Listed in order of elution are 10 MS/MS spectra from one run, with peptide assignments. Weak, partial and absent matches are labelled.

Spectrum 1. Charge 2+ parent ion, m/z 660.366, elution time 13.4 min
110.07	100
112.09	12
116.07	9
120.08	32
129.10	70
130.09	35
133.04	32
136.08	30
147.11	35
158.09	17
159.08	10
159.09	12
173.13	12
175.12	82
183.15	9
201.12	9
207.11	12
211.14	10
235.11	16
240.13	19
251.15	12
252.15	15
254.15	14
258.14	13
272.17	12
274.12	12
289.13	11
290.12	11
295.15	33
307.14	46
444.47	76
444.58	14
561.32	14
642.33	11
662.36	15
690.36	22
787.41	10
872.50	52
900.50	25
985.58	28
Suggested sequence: GTVFREPIIC[Carbamidomethyl]K (confidence 0.99)
Calculated mass: 1318.7067 Da
Interpreted peaks:
  147.11 y(1) +K
  307.14 y(2) +C[Carbamidomethyl]
  159.08 b(2) +GT
  258.14 b(3) +V
  561.32 b(5) +FR
  690.36 b(6) +E
  787.41 b(7) +P
  900.50 b(8) +I
  129.10 y(1)-H2O
  130.09 y(1)-NH3
  289.13 y(2)-H2O
  290.12 y(2)-NH3
  240.13 b(3)-H2O
  662.36 a(6)
  872.50 a(8)
  112.09 imm R-NH3
  120.08 imm F
  133.04 imm C(cam)

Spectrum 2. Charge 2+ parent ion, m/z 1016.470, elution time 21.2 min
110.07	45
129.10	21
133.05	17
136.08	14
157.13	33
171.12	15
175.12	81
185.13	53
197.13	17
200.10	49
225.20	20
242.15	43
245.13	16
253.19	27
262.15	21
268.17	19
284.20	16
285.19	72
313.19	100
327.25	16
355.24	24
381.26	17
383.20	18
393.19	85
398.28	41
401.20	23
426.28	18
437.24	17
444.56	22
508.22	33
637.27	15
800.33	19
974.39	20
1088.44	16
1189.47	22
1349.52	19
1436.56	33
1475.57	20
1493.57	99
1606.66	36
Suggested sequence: IAAGLIGSC[Carbamidomethyl]TNSSYEDMSR (confidence 0.99)
Calculated mass: 2030.9037 Da
Interpreted peaks:
  175.12 y(1) +R
  262.15 y(2) +S
  393.19 y(3) +M
  508.22 y(4) +D
  637.27 y(5) +E
  800.33 y(6) +Y
  974.39 y(8) +SS
  1088.44 y(9) +N
  1189.47 y(10) +T
  1349.52 y(11) +C[Carbamidomethyl]
  1436.56 y(12) +S
  1493.57 y(13) +G
  1606.66 y(14) +I
  185.13 b(2) +IA
  313.19 b(4) +AG
  426.28 b(5) +L
  245.13 y(2)-NH3
  1475.57 y(13)-H2O
  157.13 a(2)
  285.19 a(4)
  398.28 a(5)
  171.12 internal GL
  200.10 internal AAG
  242.15 internal AGL
  284.20 internal GLI
  355.24 internal AGLI
  133.05 imm C(cam)
  136.08 imm Y

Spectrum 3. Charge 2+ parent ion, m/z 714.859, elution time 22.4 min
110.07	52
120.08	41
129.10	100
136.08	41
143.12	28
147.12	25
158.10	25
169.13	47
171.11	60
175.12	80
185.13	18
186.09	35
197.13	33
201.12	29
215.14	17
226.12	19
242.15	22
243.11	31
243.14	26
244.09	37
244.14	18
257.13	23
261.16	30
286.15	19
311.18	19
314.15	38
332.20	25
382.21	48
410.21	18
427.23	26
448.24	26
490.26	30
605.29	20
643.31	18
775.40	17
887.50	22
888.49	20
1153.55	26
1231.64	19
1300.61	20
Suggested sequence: KFGVEAFSDC[Carbamidomethyl]LR (confidence 0.75)
Interpreted peaks:
  175.12 y(1) +R
  448.24 y(3) +C[Carbamidomethyl]L
  1153.55 y(10)
  1300.61 y(11) +F
  158.10 y(1)-NH3
  120.08 imm F

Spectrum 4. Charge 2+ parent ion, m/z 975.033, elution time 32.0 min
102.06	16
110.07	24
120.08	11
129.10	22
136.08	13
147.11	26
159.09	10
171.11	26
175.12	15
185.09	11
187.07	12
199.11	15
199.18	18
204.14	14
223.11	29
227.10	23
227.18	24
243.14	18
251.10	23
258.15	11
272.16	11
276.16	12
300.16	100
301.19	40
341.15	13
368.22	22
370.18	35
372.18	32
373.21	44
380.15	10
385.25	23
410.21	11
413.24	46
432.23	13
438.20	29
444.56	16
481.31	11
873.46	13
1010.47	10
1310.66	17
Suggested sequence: LGELILPPNEPGSSIMPGK (confidence 0.99)
Calculated mass: 1948.0339 Da
Interpreted peaks:
  147.11 y(1) +K
  204.14 y(2) +G
  301.19 y(3) +P
  432.23 y(4) +M
  873.46 y(9)
  1310.66 y(13)
  171.11 b(2) +LG
  300.16 b(3) +E
  413.24 b(4) +L
  129.10 y(1)-H2O
  272.16 a(3)
  385.25 a(4)
  341.15 internal PNE
  438.20 internal PPNE
  102.06 imm E

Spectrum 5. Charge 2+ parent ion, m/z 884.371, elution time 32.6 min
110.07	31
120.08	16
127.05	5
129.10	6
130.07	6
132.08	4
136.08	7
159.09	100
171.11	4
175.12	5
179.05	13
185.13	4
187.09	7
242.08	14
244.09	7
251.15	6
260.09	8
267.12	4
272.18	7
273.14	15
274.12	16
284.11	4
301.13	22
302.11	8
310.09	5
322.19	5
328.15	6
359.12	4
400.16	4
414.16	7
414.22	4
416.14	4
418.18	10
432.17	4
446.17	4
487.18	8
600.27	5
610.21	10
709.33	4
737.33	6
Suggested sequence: GSDWLGDQDAIHYMC[Carbamidomethyl] (confidence 0.75)
Interpreted peaks:
  179.05 y(1) +C[Carbamidomethyl]
  310.09 y(2) +M
  610.21 y(4) +HY
  260.09 b(3) +GSD
  446.17 b(4) +W
  127.05 b(2)-H2O
  242.08 b(3)-H2O
  418.18 a(4)
  171.11 internal LG
  185.13 internal AI
  244.09 internal DQ
  251.15 internal IH
  273.14 internal HY-CO
  274.12 internal DW-CO
  301.13 internal HY
  302.11 internal DW
  322.19 internal AIH
  359.12 internal DQD
  414.22 internal IHY
  416.14 internal GDQD
  432.17 internal HYM
  110.07 imm H
  136.08 imm Y
  159.09 imm W

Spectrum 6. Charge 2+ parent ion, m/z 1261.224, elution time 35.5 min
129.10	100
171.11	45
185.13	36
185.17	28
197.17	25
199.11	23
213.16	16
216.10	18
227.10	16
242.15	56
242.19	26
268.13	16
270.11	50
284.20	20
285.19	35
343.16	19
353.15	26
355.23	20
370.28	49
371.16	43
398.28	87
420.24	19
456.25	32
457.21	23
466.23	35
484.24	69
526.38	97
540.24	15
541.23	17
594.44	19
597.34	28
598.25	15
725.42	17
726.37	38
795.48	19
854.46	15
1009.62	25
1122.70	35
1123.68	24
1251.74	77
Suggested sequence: KGVLKPGDTLIEPTSGNTGLGLALVA (confidence 0.90)
Calculated mass: 2520.4163 Da
Interpreted peaks:
  285.19 b(3) +KGV
  398.28 b(4) +L
  526.38 b(5) +K
  795.48 b(8) +PGD
  1009.62 b(10) +TL
  1122.70 b(11) +I
  1251.74 b(12) +E
  725.42 b(14)++ +PT
  171.11 y(2)-H2O
  284.20 y(3)-H2O
  355.23 y(4)-H2O
  370.28 a(4)
  242.15 internal GLA
  270.11 internal PGD
  343.16 internal PTSG
  371.16 internal PGDT
  457.21 internal PTSGN
  484.24 internal PGDTL

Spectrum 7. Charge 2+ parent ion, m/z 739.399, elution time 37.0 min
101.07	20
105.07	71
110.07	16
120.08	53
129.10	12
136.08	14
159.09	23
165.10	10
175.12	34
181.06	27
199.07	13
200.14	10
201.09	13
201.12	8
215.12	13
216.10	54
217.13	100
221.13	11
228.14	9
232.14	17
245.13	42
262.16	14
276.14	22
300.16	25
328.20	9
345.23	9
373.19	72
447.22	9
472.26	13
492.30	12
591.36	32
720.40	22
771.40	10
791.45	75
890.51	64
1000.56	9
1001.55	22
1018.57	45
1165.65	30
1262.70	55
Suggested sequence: SQPFQVAEVFIGR (confidence 0.99)
Calculated mass: 1476.7725 Da
Interpreted peaks:
  175.12 y(1) +R
  232.14 y(2) +G
  345.23 y(3) +I
  492.30 y(4) +F
  591.36 y(5) +V
  720.40 y(6) +E
  791.45 y(7) +A
  890.51 y(8) +V
  1018.57 y(9) +Q
  1165.65 y(10) +F
  1262.70 y(11) +P
  216.10 b(2) +SQ
  215.12 y(2)-NH3
  328.20 y(3)-NH3
  1000.56 y(9)-H2O
  1001.55 y(9)-NH3
  199.07 b(2)-NH3
  200.14 internal QV-CO
  201.09 internal AE
  217.13 internal PF-CO
  228.14 internal QV
  245.13 internal PF
  276.14 internal FQ
  300.16 internal VAE
  373.19 internal QPF
  472.26 internal PFQV
  101.07 imm Q
  120.08 imm F

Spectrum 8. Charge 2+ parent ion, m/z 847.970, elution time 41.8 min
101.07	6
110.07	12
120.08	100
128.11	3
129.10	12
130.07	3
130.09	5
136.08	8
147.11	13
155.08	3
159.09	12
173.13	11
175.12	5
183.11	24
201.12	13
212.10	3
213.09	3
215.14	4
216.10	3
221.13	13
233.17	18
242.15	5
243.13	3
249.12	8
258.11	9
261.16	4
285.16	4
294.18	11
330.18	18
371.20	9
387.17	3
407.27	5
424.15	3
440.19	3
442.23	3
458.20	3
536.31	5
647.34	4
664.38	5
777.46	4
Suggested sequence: VTFIGNNTAIQELFK (confidence 0.99)
Calculated mass: 1693.9039 Da
Interpreted peaks:
  147.11 y(1) +K
  294.18 y(2) +F
  407.27 y(3) +L
  536.31 y(4) +E
  664.38 y(5) +Q
  777.46 y(6) +I
  201.12 b(2) +VT
  129.10 y(1)-H2O
  130.09 y(1)-NH3
  647.34 y(5)-NH3
  183.11 b(2)-H2O
  330.18 b(3)-H2O
  173.13 a(2)
  215.14 internal EL-CO
  216.10 internal NT
  221.13 internal TF-CO
  233.17 internal FI-CO
  242.15 internal IQ
  243.13 internal EL
  249.12 internal TF
  258.11 internal QE
  261.16 internal FI
  285.16 internal IGN
  371.20 internal IQE
  387.17 internal GNNT
  442.23 internal AIQE
  101.07 imm Q
  120.08 imm F

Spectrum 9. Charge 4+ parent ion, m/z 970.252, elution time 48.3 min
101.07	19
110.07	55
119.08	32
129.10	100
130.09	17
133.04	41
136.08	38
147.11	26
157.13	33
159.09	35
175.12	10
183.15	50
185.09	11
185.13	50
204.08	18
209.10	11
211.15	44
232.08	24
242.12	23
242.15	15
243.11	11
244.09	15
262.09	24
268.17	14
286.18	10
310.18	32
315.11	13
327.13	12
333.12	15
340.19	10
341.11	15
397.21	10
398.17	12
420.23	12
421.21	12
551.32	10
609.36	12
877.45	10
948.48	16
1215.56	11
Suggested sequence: LATC[Carbamidomethyl]ANQDPLEGTTGLKPLLGIDVWEHAYYLQYK (confidence 0.60)
Interpreted peaks:
  147.11 y(1) +K
  310.18 y(2) +Y
  551.32 y(4) +LQ
  877.45 y(6) +YY
  948.48 y(7) +A
  185.13 b(2) +LA
  286.18 b(3) +T
  129.10 y(1)-H2O
  130.09 y(1)-NH3
  420.23 y(3)-H2O
  421.21 y(3)-NH3
  268.17 b(3)-H2O
  157.13 a(2)
  315.11 internal ATC[Carbamidomethyl]-H2O
  333.12 internal ATC[Carbamidomethyl]
  340.19 internal PLE
  397.21 internal PLEG
  398.17 internal AYY
  609.36 internal PLLGID
  101.07 imm Q
  110.07 imm H
  133.04 imm C(cam)
  136.08 imm Y
  159.09 imm W

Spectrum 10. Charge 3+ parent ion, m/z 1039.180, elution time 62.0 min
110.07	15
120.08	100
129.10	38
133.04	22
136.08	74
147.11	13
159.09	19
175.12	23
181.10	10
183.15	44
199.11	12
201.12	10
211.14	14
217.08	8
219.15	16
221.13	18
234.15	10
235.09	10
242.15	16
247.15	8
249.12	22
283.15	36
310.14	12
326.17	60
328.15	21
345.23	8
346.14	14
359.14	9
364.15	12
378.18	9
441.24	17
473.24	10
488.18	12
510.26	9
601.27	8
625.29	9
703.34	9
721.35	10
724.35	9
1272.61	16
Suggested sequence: FYPLDFTFVC[Carbamidomethyl]PTELIAFSDKVDEFSK (confidence 0.60)
Interpreted peaks:
  147.11 y(1) +K
  234.15 y(2) +S
  510.26 y(4) +EF
  625.29 y(5) +D
  724.35 y(6) +V
  1272.61 y(11)
  129.10 y(1)-H2O
  283.15 a(2)
  310.14 internal PTE-H2O
  326.17 internal PLD
  328.15 internal PTE
  346.14 internal DFT-H2O
  359.14 internal C[Carbamidomethyl]PT
  364.15 internal DFT
  441.24 internal PTEL
  473.24 internal PLDF
  488.18 internal C[Carbamidomethyl]PTE
  721.35 internal PLDFTF
  120.08 imm F
  133.04 imm C(cam)
  136.08 imm Y

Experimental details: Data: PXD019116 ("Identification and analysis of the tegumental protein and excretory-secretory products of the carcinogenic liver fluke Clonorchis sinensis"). Organisms in this study: Rattus norvegicus and Clonorchis sinensis. Proteins in urea lysis buffer were acetone precipitated, reduced, alkylated and trypsin digested, then desalted on Strata X SPE. NanoLC (EASY-nLC 1000, C18) coupled to an LTQ Orbitrap Elite, data-dependent top-20 HCD. Recorded for this sample: time: adult stage. Digest: trypsin. Run on LTQ Orbitrap Elite.